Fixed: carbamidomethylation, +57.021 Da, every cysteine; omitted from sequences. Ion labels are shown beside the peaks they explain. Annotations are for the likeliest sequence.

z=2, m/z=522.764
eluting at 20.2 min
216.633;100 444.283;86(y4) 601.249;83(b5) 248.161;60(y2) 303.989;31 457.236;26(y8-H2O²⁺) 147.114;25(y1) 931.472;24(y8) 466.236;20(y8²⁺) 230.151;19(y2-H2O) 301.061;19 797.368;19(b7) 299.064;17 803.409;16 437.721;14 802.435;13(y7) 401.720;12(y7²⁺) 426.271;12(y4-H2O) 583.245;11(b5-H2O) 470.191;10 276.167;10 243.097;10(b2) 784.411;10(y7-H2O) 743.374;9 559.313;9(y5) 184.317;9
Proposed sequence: [Acetyl]-AEDKDPVTK
Confidence in the match: 99%
Calculated mass: 1043.5135 Da
Intensity explained: 65%
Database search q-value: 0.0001
Protein: Probable UDP-sugar transporter protein SLC35A4 isoform X1 (slc35a4, A0AC58H735)
Position in protein: 2-10
Taxon: Danio rerio
Precursor neutral mass: 1043.513 Da

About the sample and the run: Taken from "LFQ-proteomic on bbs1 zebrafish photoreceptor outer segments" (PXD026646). Derived from Danio rerio. Conditions of this sample: material: photoreceptor outer segments (retina); genotype: bbs1 knockout; time: adult, 5 months; extract: sucrose gradient enriched outer segments. The protein sample was treated with trypsin for digestion. Note that the data were acquired on Q Exactive HF with HCD fragmentation.